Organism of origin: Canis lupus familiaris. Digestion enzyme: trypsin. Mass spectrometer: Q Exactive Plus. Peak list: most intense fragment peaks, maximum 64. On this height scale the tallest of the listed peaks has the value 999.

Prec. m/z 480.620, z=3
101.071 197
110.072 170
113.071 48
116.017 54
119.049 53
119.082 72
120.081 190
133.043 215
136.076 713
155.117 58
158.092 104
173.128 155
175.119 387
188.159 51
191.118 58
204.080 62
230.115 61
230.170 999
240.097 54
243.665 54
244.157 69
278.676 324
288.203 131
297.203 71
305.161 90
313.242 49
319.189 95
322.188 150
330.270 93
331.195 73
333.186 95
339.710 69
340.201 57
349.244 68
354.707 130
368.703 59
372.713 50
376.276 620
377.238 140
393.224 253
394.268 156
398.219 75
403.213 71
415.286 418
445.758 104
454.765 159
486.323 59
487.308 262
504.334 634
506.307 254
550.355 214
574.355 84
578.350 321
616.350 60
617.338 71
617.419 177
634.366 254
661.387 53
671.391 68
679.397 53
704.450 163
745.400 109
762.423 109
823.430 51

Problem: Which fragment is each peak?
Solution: 101.071 (immonium Q) | 120.081 (immonium F) | 133.043 (immonium C(cam)) | 230.170 (tag ion) | 244.157 (y2-NH3^2) | 333.186 (b3^2) | 368.703 (b4^2) | 376.276 (y1) | 403.213 (b5-H2O^2) | 486.323 (y2-H2O) | 487.308 (y2-NH3) | 504.334 (y2) | 617.419 (y3) | 704.450 (y4) | 823.430 (b5)

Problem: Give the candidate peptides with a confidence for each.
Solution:
#1 FK(tmt)C(cam)ASLQK(tmt), confident

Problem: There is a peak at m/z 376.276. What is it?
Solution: m/z 376.276, ion y1, the last residue (K), charge 1+.